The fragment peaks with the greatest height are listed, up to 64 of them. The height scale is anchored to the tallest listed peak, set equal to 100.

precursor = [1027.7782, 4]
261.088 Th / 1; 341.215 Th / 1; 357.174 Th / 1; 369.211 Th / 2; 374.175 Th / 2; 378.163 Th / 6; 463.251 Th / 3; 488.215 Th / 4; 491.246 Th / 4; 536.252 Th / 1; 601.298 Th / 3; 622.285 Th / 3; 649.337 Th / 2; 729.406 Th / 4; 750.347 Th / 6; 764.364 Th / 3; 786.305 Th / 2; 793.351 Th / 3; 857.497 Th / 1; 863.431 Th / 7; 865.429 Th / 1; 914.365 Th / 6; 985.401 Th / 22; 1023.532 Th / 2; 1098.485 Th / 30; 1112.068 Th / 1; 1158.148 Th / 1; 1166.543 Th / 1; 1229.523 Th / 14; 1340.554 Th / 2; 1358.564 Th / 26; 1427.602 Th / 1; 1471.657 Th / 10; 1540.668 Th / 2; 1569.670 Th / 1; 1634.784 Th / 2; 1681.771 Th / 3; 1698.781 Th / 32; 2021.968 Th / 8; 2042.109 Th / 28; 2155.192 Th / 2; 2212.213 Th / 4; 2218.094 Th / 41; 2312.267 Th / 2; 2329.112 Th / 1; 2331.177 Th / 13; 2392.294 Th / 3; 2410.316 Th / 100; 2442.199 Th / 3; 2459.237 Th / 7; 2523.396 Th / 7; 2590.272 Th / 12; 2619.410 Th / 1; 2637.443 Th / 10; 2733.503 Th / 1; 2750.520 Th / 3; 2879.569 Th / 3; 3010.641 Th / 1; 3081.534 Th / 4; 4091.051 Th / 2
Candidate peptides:
- HLEGM(ox)SDQAIMELNLPTGIPIVYELDQNLKPTKPMR, probability 0.90
PTMs: oxidation on M5
Precursor mass error: -0.1 ppm
Intensity explained: 69%
Bond coverage: 14 of 35
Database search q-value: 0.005
Taxon: Mus musculus
Peak labels:
- y21, 2410.316
- b15, 1698.781
- b10, 1098.485
- y17, 2042.109
- b12, 1358.564
- b9, 985.401
- b11, 1229.523
- y23, 2637.443
- b13, 1471.657
- y22, 2523.396
- b8, 914.365
- y19, 2212.213
- int(MELN), 488.215
- y6, 729.406
- y21-H2O, 2392.294
- y24, 2750.520
- b14(2+), 793.351
- y25, 2879.569
- b12-H2O, 1340.554
- b7, 786.305
- b15-CH4SO, 1634.784
- int(LPTG), 369.211
- int(IME), 374.175
- y18, 2155.192
- int(ELN), 357.174
- y23-H2O, 2619.410
- int(LNL), 341.215
- y7, 857.497
- int(ME), 261.088
- y24-NH3, 2733.503

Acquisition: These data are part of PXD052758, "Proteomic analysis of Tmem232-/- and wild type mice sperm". The sample is from Mus musculus. Sample conditions: material: sperm from caudal epididymis; time: 8 weeks old; multiplexed genotypes: Tmem232 knockout and wild type. The proteins underwent trypsin digestion. MS used: timsTOF Pro. Where isotope peaks gave a fragment's charge, it was converted to its singly charged m/z.